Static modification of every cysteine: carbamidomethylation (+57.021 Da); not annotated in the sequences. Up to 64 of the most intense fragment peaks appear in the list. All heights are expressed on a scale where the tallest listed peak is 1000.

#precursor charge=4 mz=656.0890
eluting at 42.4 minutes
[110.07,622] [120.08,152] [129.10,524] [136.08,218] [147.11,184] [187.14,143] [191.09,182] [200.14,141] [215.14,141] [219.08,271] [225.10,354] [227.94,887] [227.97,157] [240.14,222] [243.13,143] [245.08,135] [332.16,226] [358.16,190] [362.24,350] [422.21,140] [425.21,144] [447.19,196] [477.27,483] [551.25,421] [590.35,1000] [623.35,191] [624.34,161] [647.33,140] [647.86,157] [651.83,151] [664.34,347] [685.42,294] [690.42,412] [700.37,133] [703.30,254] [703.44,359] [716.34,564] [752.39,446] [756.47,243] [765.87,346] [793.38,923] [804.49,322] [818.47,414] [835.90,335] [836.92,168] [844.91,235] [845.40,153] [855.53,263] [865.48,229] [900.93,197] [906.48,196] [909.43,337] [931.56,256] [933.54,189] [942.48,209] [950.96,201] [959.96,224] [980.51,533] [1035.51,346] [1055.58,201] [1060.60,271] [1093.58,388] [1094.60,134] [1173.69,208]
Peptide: HSLSYDCIGRLEVGTETIIDKSK
Certainty: 0.99
Runners-up: none
Modifications: only the fixed ones
Chemical formula: C112H185N31O39S
Matched intensity: 42%
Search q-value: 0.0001
Measured neutral mass: 2620.327 Da
Annotation:
y1: 147.11
y3: 362.24
y4: 477.27
y5: 590.35
y6: 703.44
y7: 804.49
y8: 933.54
b2: 225.10
b4: 425.21
b6: 703.30
b11^2: 651.83
b12^2: 716.34
b13^2: 765.87
b15^2: 844.91
b16^2: 909.43
b17^2: 959.96
y1-H2O: 129.10
y6-H2O: 685.42
b15-H2O^2: 835.90
b16-NH3^2: 900.93
b17-H2O^2: 950.96
imm. H: 110.07
imm. Y: 136.08
Further peaks fit a co-eluting peptide: HGVQELEIELQSQLSKK, charge 3, m/z 656.03; its peaks: b4 422.21, b5 551.25, b6 664.34, y6 690.42, b7 793.38, y7 818.47, y8 931.56, b9 1035.51, y9 1060.60, y10 1173.69

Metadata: The study's record names Mus musculus and Heterocephalus glaber. Recorded for this sample: extract: in-gel tryptic digest. Proteins were digested with trypsin. The instrument in this experiment was Orbitrap Exploris 480; ions were fragmented by HCD.